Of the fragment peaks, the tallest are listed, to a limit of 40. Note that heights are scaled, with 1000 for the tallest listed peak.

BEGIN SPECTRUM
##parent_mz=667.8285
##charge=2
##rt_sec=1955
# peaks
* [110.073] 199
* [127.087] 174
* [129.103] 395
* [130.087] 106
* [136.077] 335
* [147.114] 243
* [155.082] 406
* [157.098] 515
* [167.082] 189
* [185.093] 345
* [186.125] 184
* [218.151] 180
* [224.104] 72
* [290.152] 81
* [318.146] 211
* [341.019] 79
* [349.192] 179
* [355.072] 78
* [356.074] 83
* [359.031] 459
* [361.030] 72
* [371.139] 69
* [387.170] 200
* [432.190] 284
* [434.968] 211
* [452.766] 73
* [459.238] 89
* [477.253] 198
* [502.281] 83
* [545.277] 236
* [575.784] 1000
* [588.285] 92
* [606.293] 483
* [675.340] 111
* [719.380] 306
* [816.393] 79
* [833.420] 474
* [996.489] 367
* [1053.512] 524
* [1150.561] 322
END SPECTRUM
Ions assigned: 147.11 [y1], 218.15 [y2], 349.19 [y3], 477.25 [y4], 606.29 [y5], 719.38 [y6], 833.42 [y7], 996.49 [y8], 1053.51 [y9], 1150.56 [y10], 575.78 [y10++], 185.09 [b2], 129.10 [y1-H2O], 130.09 [y1-NH3], 459.24 [y4-H2O], 588.29 [y5-H2O], 816.39 [y7-NH3], 167.08 [b2-H2O], 157.10 [a2], 127.09 [PG-CO internal], 155.08 [PG internal], 318.15 [PGY internal], 432.19 [PGYN internal], 545.28 [PGYNI internal], 136.08 [Y immonium]
Top candidate: PSPGYNIEQMAK
Certainty: 99%
Alternative assignments: none
Modifications: none
Elemental formula: C58H91N15O19S
Calculated monoisotopic mass: 1333.6336 Da
Precursor mass error: +6.6 ppm
Matched intensity: 79%
Bond coverage: 10 of 11
Protein: tRNA N6-adenosine threonylcarbamoyltransferase (OSGEP, Q9NPF4)
Protein positions: 174-185
Protein's organism: Homo sapiens

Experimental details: Taxonomy: Homo sapiens. The fragmentation method was HCD.